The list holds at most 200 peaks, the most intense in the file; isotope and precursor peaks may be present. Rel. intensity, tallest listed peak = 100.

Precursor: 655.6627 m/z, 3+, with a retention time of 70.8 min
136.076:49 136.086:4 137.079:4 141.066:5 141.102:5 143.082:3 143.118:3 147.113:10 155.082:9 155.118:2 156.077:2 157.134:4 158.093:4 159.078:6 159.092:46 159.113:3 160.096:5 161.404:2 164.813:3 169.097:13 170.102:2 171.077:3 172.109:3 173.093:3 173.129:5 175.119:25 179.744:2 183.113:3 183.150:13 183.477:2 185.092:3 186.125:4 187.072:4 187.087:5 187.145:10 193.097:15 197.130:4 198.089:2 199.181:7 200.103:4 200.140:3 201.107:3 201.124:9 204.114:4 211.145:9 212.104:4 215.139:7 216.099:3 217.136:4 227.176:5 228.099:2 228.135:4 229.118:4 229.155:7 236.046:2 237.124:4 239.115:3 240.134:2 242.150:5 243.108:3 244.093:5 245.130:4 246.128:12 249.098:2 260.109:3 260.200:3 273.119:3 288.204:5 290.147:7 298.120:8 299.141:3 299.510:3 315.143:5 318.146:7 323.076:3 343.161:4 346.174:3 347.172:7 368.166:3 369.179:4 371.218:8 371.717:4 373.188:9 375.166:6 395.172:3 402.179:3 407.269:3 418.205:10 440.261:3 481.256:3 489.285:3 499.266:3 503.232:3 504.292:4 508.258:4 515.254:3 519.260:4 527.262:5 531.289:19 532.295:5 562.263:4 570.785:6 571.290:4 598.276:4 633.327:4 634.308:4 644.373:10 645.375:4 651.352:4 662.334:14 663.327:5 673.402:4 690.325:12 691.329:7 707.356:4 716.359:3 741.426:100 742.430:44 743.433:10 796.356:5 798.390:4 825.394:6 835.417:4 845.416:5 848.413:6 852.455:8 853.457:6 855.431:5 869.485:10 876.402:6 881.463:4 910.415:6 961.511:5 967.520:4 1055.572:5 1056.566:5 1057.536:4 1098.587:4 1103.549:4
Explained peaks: 741.426 y6 | 136.076 immonium Y | 159.092 immonium W | 742.430 y6 isotope | 175.119 y1 | 531.289 y4 | 193.097 a2 | 662.334 a7 | 169.097 int(PA) | 183.150 int(PL-CO) | 690.325 b7 | 418.205 y3 | 869.485 y7 | 644.373 y5 | 743.433 y6 2nd isotope | 211.145 int(PL) | 155.082 int(GP) | 373.188 int(PAFG) | 371.218 y6²⁺ | 852.455 y7-NH3 | 318.146 b3 | 290.147 y2 | 691.329 b7 isotope | 199.181 int(LI-CO) | 375.166 int(GPGY) | 910.415 b9 | 853.457 y7-NH3 isotope | 160.096 immonium W isotope | 532.295 y4 isotope | 1055.572 y8 | 227.176 int(LI) | 1056.566 y8 isotope | 141.102 int(PA-CO) | 242.150 int(IQ) | 315.143 int(WQ) | 527.262 int(PAFGPG) | 244.093 int(QD) | 371.717 y6²⁺ isotope | 137.079 immonium Y isotope | 645.375 y5 isotope | 158.093 y1-NH3 | 212.104 int(GPG) | 273.119 y2-NH3 | 216.099 int(QD-CO) | 170.102 int(PA) isotope
Rank 1: GYPAFGPGYWQPLIQDR
Conf.: 0.99
Not ruled out: -
PTMs: none | Monoisotopic mass: 1963.9581 Da | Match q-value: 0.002 | Observed mass: 1963.966 Da | Specificity: one end was not made by the enzyme

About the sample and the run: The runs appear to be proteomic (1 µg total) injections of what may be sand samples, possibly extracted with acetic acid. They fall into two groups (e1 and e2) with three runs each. Proteins were subjected to digestion with trypsin. Note that fragmentation was by HCD.